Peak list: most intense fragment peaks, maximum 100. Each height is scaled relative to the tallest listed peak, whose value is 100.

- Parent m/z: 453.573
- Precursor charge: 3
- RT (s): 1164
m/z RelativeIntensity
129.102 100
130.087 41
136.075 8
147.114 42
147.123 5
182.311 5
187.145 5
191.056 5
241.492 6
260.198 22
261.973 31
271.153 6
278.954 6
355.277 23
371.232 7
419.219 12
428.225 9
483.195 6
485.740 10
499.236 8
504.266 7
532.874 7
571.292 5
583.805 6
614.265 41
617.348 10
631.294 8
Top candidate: NRNNDKLDELK, almost certain, 99%
PTMs: none | Monoisotopic mass: 1357.6950 Da | Bonds covered: 8 of 10 | From protein: Uncharacterized protein (PF3D7_0402400, Q8I202) | Species: Plasmodium falciparum
Interpreted peaks: 129.102 (y1-H2O), 147.114 (y1), 130.087 (y1-NH3), 614.265 (b5), 260.198 (y2), 419.219 (b7-H2O²⁺), 485.740 (b8²⁺), 617.348 (y5), 428.225 (b7²⁺), 499.236 (b4), 371.232 (y3-H2O), 504.266 (y4), 271.153 (b2)

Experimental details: Biological source: Plasmodium falciparum 3D7. Sample details: material: infected red blood cells, mid-trophozoite stage; genotype: PTP7-GFP endogenous tag; treatment: GFP-Trap pull-down of PTP7-GFP; time: mid-trophozoite stage; medium: RPMI 1640 with human serum and AlbuMAX II, human red blood cells; extract: co-immunoprecipitation eluate (GFP-Trap). Protease used: trypsin. Run on Q Exactive HF.